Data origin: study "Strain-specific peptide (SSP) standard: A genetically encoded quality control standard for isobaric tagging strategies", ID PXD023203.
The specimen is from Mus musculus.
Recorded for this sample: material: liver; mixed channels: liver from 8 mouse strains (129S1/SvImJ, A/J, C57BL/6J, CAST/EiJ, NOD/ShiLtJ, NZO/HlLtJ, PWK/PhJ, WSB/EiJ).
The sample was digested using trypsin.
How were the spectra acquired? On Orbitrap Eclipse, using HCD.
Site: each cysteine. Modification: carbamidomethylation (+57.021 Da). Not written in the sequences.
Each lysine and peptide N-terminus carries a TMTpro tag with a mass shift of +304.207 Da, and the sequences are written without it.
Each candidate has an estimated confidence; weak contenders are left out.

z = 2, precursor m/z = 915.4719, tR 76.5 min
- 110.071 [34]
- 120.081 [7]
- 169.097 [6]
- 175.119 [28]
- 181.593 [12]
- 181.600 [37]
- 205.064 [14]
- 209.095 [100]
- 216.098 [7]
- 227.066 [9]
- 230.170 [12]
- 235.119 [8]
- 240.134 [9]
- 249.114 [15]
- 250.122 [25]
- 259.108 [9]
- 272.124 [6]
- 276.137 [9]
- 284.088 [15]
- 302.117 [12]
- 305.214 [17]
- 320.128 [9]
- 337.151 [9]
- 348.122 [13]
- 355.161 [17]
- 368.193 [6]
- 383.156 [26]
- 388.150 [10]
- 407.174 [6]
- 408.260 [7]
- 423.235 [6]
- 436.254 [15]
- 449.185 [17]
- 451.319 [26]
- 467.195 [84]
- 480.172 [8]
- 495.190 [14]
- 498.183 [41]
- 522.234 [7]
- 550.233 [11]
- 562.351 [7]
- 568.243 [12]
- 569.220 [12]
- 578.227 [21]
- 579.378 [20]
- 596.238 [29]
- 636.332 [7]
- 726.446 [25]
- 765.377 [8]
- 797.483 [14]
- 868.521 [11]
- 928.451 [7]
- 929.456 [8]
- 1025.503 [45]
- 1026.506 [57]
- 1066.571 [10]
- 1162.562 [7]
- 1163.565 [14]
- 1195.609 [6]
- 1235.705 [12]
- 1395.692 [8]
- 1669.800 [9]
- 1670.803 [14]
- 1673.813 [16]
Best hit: MAEESQNTVLTFR (highly likely)
PTMs: only the fixed ones
Elemental formula: C72[13C]7H129N19[15N]2O26S
Explained intensity: 9%
Bond coverage: 5 of 12
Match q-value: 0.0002
Protein match: Aldehyde oxidase 3 (Aox3, G3X982)
Residues: 225-237
Organism: Mus musculus
Fragment matches: y1 = 175.12, y3 = 423.24, b1 = 436.25, b3 = 636.33, b4 = 765.38, a1 = 408.26, immonium F = 120.08, tag ion = 305.21